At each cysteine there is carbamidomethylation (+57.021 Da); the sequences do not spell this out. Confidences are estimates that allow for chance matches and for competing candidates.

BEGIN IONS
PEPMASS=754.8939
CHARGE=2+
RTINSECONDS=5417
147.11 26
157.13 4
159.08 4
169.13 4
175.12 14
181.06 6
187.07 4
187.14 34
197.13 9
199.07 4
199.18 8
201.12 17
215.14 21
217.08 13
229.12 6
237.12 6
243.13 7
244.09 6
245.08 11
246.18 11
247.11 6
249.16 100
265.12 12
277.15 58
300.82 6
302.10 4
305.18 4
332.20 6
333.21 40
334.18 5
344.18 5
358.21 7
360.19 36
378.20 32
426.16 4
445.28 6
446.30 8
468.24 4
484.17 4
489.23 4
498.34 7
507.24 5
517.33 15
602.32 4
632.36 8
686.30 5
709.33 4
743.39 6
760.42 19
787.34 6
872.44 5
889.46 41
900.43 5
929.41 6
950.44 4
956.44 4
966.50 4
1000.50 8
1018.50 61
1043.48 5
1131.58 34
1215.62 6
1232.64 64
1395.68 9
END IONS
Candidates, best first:
  IYTLEEQDAISVK | secure, 99%
Modified residues: none
Elemental formula: C67H109N15O24
Theoretical neutral mass: 1507.7770 Da
Intensity explained: 81%
Bond coverage: 12 of 12
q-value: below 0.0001
Protein match: Acetyl-coenzyme A thioesterase (Acot12, Q99NB7)
Position in protein: 380-392
Organism: Rattus norvegicus
Observed mass: 1507.773 Da
Stretches of unproven order: none
Assignments:
ion	m/z
y(1)	147.11
internal DA-CO	159.08
internal DA	187.07
internal TL-CO	187.14
internal TL-H2O	197.13
internal IS	201.12
internal TL	215.14
internal YT-CO	237.12
internal LE	243.13
internal QD	244.09
y(2)	246.18
internal YT-H2O	247.11
a(2)	249.16
internal YT	265.12
b(2)	277.15
y(3)	333.21
internal TLE	344.18
b(3)-H2O	360.19
b(3)	378.20
y(4)	446.30
internal YTLE	507.24
y(5)	517.33
b(5)-H2O	602.32
y(6)	632.36
y(7)-NH3	743.39
y(7)	760.42
y(8)-NH3	872.44
y(8)	889.46
y(9)-H2O	1000.50
y(9)	1018.50
y(10)	1131.58
y(11)-NH3	1215.62
y(11)	1232.64
y(12)	1395.68

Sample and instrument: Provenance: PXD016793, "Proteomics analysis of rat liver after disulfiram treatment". organism=Rattus norvegicus. Digest: trypsin. Instrument = Q Exactive; fragmentation = HCD.